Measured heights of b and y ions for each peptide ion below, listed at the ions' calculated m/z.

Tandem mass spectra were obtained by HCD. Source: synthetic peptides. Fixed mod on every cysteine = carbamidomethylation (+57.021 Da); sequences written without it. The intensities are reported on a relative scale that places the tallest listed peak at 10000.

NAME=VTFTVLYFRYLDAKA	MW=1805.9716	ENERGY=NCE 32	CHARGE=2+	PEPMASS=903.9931
 Product m/z   norm. int.   Annotation
    201.1234         5400         b(2)
    218.1499         4299         y(2)
    289.1870         4800         y(3)
    348.1918         1200         b(3)
    404.2140         2400         y(4)
    449.2395         4399         b(4)
    517.2980          500         y(5)
    548.3079         1100         b(5)
    564.3160          200       b(9)²⁺
    630.3428          500      y(10)²⁺
    661.3920          400         b(6)
    679.8770          400      y(11)²⁺
    680.3614          700         y(6)
    730.4008          800      y(12)²⁺
    803.9351         1300      y(13)²⁺
    836.4625         1700         y(7)
    854.4589         1000      y(14)²⁺
    983.5309         3799         y(8)
   1127.6248          900         b(9)
   1146.5942         7798         y(9)
   1259.6783        10000        y(10)
   1290.6881          500        b(10)
   1358.7467         3501        y(11)
   1403.7722         1200        b(11)
   1459.7944         2600        y(12)
   1518.7991         5200        b(12)
   1589.8362         1801        b(13)
   1606.8628         1801        y(13)
//

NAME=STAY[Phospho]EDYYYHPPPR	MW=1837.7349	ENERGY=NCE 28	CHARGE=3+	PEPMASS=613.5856
 Product m/z   norm. int.   Annotation
    175.1190          600         y(1)
    189.0870         1500         b(2)
    233.6423          600       y(4)²⁺
    260.1241          100         b(3)
    302.1717          800       y(5)²⁺
    369.2245         1100         y(3)
    383.7034          300       y(6)²⁺
    465.2350          800       y(7)²⁺
    466.2773        10000         y(4)
    546.7667         1500       y(8)²⁺
    603.3362         2000         y(5)
    604.2802         1700       y(9)²⁺
    668.8015         2700      y(10)²⁺
    766.3995         1000         y(6)
    790.3163         3601      y(11)²⁺
    825.8348         4299      y(12)²⁺
    929.4628          800         y(7)
   1092.5261          300         y(8)
//

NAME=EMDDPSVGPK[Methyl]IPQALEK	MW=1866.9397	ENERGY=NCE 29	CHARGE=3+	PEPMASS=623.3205
 Product m/z   norm. int.   Annotation
    147.1128          300         y(1)
    261.0904          200         b(2)
    276.1554          300         y(2)
    343.1976          200       y(6)²⁺
    389.2395          100         y(3)
    460.2766         1200         y(4)
    519.3213          200       y(9)²⁺
    547.8320         1400      y(10)²⁺
    597.3663          600      y(11)²⁺
    640.8823         1000      y(12)²⁺
    685.3879          700         y(6)
    689.4086        10000      y(13)²⁺
    746.9221         1400      y(14)²⁺
    804.4356         3301      y(15)²⁺
    869.9558          200      y(16)²⁺
   1037.6354          100         y(9)
   1094.6569          200        y(10)
//

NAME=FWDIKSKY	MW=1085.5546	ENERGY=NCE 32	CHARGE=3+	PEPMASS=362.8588
 Product m/z   norm. int.   Annotation
    182.0812         4700         y(1)
    199.1077          400       y(3)²⁺
    263.1552          600       y(4)²⁺
    310.1761         3799         y(2)
    319.6972         2200       y(5)²⁺
    334.1550         2200         b(2)
    377.2107          800       y(6)²⁺
    397.2082         7402         y(3)
    449.1819         2000         b(3)
    470.2504          800       y(7)²⁺
    525.3031        10000         y(4)
    638.3872         2300         y(5)
    753.4141         2800         y(6)
//

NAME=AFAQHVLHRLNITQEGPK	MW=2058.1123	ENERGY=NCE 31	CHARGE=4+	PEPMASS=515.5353
 Product m/z   norm. int.   Annotation
    147.1128          200         y(1)
    219.1128         1899         b(2)
    244.1656          900         y(2)
    301.1870         2300         y(3)
    430.2296          400         y(4)
    547.9777         5498      y(14)³⁺
    555.2674          100         b(5)
    558.2882          500         y(5)
    578.3276         1200      y(10)²⁺
    590.6638          500      y(15)³⁺
    614.3428        10000      y(16)³⁺
    638.3428          100      b(17)³⁺
    644.3571          300      b(11)²⁺
    646.8571         3000      y(11)²⁺
    659.3359          800         y(6)
    663.3657         6001      y(17)³⁺
    700.8991          200      b(12)²⁺
    703.3992         6001      y(12)²⁺
    752.9333         4800      y(13)²⁺
    772.4199          400         y(7)
    821.4628         5498      y(14)²⁺
    885.4921          300      y(15)²⁺
    886.4629          300         y(8)
    999.5469          300         y(9)
//

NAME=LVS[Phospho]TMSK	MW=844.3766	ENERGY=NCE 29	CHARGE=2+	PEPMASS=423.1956
 Product m/z   norm. int.   Annotation
    147.1128         9800         y(1)
    213.1598         5298         b(2)
    234.1448         8198         y(2)
    365.1853         3701         y(3)
    366.6535         1100       y(6)²⁺
    380.1581          900         b(3)
    466.2330         3999         y(4)
    633.2314        10000         y(5)
//

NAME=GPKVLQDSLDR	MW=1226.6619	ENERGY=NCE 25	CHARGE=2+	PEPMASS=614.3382
 Product m/z   norm. int.   Annotation
    155.0815         1500         b(2)
    175.1190         3000         y(1)
    283.1765         3899         b(3)
    290.1459          500         y(2)
    382.2449         6499         b(4)
    403.2299          300         y(3)
    490.2620         2400         y(4)
    495.3289         2600         b(5)
    537.3011         4099       y(9)²⁺
    585.8275          700      y(10)²⁺
    605.2889         2800         y(5)
    623.3875         1300         b(6)
    733.3475         3799         y(6)
    738.4145         1400         b(7)
    846.4316        10000         y(7)
    945.5000         5801         y(8)
   1053.5575         2100        b(10)
   1073.5950          700         y(9)
//

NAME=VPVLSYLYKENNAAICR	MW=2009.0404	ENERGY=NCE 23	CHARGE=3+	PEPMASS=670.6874
 Product m/z   norm. int.   Annotation
    175.1190          509         y(1)
    197.1284         3899         b(2)
    296.1969         2034         b(3)
    335.1496          509         y(2)
    409.2809         1357         b(4)
    448.2337          847         y(3)
    496.3130          678         b(5)
    519.2708         1865         y(4)
    538.2693          678       y(9)²⁺
    590.3079         1187         y(5)
    596.8342          339      b(10)²⁺
    619.8010         2204      y(10)²⁺
    653.8557          509      b(11)²⁺
    676.3430         1865      y(11)²⁺
    704.3508          678         y(6)
    710.8772          509      b(12)²⁺
    746.3958          170      b(13)²⁺
    757.8746         3390      y(12)²⁺
    772.4603          509         b(7)
    801.3907        10000      y(13)²⁺
    818.3937          509         y(7)
    857.9327         8642      y(14)²⁺
    907.4669         7459      y(15)²⁺
    935.5237          170         b(8)
    947.4363         1017         y(8)
    955.9933         2713      y(16)²⁺
   1238.5946          170        y(10)
//

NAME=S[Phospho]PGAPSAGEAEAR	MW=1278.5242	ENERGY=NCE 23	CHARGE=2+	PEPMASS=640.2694
 Product m/z   norm. int.   Annotation
    246.1561          300         y(2)
    265.0584          600         b(2)
    322.0799         1100         b(3)
    393.1170         3101         b(4)
    444.2145         1400       y(9)²⁺
    446.2358          100         y(4)
    479.7331         1700      y(10)²⁺
    508.2438          200      y(11)²⁺
    556.7702          200      y(12)²⁺
    575.2784          100         y(5)
    632.2998          600         y(6)
    703.3369          300         y(7)
    790.3690          200         y(8)
    887.4218        10000         y(9)
    958.4589          900        y(10)
   1015.4803          200        y(11)
//